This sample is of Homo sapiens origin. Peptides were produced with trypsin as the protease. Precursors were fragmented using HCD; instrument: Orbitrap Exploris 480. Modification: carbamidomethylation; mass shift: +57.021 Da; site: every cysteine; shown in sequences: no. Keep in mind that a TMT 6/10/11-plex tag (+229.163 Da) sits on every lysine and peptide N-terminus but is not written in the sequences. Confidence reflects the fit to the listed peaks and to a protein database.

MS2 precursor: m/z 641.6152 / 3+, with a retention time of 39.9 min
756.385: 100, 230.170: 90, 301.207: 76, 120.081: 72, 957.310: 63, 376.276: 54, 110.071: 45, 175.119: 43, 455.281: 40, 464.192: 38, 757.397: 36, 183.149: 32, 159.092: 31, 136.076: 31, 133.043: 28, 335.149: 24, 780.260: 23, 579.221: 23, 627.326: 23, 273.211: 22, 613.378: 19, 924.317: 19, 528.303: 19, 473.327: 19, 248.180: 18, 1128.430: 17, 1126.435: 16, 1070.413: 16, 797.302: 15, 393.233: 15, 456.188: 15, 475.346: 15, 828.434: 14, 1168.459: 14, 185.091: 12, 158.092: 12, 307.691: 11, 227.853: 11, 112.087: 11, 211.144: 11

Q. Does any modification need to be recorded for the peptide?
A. Yes - dioxidation on W9.

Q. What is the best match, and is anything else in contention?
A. APGWDPLCW(diox)DECR 0.90

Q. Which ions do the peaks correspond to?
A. 112.087 is imm R-NH3 | 133.043 is imm C(cam) | 158.092 is y(1)-NH3 | 159.092 is imm W | 175.119 is y(1) | 183.149 is internal PL-CO | 211.144 is internal PL | 230.170 is intact tag | 273.211 is a(1) | 301.207 is b(1) | 335.149 is y(2) | 455.281 is b(3) | 456.188 is internal PGWD | 464.192 is y(3) | 579.221 is y(4) | 756.385 is b(5) | 780.260 is y(5)-NH3 | 957.310 is y(6) | 1070.413 is y(7)